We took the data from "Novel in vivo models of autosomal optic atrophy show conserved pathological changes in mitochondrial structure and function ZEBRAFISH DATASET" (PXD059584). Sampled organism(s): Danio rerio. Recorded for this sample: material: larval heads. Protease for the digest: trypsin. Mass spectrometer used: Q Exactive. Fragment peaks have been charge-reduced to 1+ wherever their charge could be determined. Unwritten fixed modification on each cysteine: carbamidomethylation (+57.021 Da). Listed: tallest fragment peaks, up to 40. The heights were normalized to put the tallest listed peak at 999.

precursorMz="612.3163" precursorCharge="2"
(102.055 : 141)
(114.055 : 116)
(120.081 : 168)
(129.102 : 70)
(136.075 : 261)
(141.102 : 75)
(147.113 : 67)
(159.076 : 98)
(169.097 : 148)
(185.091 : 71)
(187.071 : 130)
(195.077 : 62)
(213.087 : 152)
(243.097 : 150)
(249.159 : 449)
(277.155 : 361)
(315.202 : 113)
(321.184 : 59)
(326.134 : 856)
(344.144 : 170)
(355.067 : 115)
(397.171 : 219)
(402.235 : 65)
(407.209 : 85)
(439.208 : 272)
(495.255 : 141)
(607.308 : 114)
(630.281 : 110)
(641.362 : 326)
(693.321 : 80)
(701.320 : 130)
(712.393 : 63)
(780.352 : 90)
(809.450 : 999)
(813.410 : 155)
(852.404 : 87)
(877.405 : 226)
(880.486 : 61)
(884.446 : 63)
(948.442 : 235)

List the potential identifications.
[Acetyl]-AETAPAPAASPAK (confident)

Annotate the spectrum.
147.113: y1; 315.202: y3; 402.235: y4; 641.362: y7; 321.184: y7 2+; 712.393: y8; 809.450: y9; 880.486: y10; 114.055: b1; 243.097: b2; 344.144: b3; 129.102: y1-H2O; 326.134: b3-H2O; 397.171: b4-H2O; 141.102: int AP-CO; 159.076: int AS; 169.097: int AP; 185.091: int SP; 495.255: int PAPAAS; 102.055: imm. E